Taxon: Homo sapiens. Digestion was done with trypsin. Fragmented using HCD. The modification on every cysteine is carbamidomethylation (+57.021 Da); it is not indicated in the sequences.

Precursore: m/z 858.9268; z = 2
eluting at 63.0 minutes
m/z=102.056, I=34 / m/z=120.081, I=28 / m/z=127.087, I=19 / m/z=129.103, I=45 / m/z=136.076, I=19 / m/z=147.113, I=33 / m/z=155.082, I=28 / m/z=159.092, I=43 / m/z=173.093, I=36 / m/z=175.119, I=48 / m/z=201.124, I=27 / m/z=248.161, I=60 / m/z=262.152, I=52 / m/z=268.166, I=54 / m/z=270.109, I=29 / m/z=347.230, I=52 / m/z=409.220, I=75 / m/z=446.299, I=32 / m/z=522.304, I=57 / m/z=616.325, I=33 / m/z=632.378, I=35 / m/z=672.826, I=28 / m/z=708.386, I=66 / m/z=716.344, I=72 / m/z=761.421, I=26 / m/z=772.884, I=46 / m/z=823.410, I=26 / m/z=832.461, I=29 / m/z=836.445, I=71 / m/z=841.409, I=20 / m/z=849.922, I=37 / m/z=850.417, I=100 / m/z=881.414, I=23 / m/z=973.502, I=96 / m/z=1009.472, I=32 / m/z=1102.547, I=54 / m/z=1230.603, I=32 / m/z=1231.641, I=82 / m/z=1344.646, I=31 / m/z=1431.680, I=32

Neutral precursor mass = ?
From (m/z − 1.00728) × 2 we get 1715.839 Da.

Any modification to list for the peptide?
No, nothing to report.

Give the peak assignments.
y1 175.119
y2 262.152
y3 409.220
y4 522.304
y5 708.386
y6 836.445
y7 973.502
y8 1102.547
y9 1230.603
y10 1344.646
y10++ 672.826
y11 1431.680
y11++ 716.344
y12++ 772.884
y13++ 823.410
b2 173.093
b8 881.414
b9 1009.472
b2-H2O 155.082
b3-H2O 268.166
precursor-H2O++ 849.922
precursor-NH3++ 850.417
int(LS) 201.124
immonium E 102.056
immonium F 120.081
immonium W 159.092

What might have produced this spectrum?
ATLSNQEHQWLFSR
Probability: 0.99

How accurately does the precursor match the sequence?
Error in ppm: +0.6 (calculated m/z 858.9263).